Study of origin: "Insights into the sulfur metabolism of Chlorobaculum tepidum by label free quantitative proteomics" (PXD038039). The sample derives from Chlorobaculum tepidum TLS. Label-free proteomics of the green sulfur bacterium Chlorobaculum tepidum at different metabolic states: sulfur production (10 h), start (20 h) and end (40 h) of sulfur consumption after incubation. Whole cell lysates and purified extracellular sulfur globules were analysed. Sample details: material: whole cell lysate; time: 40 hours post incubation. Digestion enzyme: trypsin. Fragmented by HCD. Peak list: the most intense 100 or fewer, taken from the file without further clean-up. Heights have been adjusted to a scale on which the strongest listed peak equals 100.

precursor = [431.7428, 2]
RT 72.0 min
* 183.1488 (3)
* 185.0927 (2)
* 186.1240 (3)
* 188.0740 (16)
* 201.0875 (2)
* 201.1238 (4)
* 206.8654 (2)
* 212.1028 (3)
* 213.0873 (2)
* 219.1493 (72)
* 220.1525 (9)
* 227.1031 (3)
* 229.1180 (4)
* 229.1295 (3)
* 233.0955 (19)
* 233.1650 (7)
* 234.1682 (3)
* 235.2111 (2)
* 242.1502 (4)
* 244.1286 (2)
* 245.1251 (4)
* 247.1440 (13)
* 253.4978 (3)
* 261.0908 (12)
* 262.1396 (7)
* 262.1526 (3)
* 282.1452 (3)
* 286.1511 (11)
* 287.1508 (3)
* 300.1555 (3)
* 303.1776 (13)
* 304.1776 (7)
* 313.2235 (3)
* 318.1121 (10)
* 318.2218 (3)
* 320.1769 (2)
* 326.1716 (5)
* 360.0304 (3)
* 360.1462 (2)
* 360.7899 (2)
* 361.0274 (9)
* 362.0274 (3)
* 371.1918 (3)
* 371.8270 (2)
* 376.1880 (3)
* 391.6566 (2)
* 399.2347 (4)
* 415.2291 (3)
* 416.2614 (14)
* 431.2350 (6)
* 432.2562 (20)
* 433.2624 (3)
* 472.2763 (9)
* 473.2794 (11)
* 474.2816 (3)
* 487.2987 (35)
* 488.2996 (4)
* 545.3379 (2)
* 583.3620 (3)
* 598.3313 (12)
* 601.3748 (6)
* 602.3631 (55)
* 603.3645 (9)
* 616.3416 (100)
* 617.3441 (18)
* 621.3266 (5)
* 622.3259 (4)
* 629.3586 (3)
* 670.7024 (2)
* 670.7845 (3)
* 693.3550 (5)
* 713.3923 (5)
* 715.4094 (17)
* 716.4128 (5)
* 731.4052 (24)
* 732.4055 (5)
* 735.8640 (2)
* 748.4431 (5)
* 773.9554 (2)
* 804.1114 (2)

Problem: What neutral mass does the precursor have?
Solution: It comes to 861.471 Da, via (m/z − 1.00728) × 2.

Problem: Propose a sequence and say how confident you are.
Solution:
1) FVEALGAR, 99%

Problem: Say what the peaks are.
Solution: int. EA 201.0875; int. VE-28 201.1238; a2 219.1493; a2 isotope 220.1525; int. VE 229.1180; int. ALG 242.1502; b2 247.1440; int. VEA-18 282.1452; y3-17 286.1511; int. VEA 300.1555; y3 303.1776; int. EALG 371.1918; b3 376.1880; y4-17 399.2347; y4 416.2614; y5 487.2987; y5 isotope 488.2996; y6-18 598.3313; y6 616.3416; y6 isotope 617.3441; y7 715.4094; y7 isotope 716.4128
Likely interfering peptide: MEGLGISR/2 at m/z 431.73, with b2 261.0908; y2 262.1526; b3 318.1121; y4 432.2562; y5 545.3379; y6 602.3631; y7 731.4052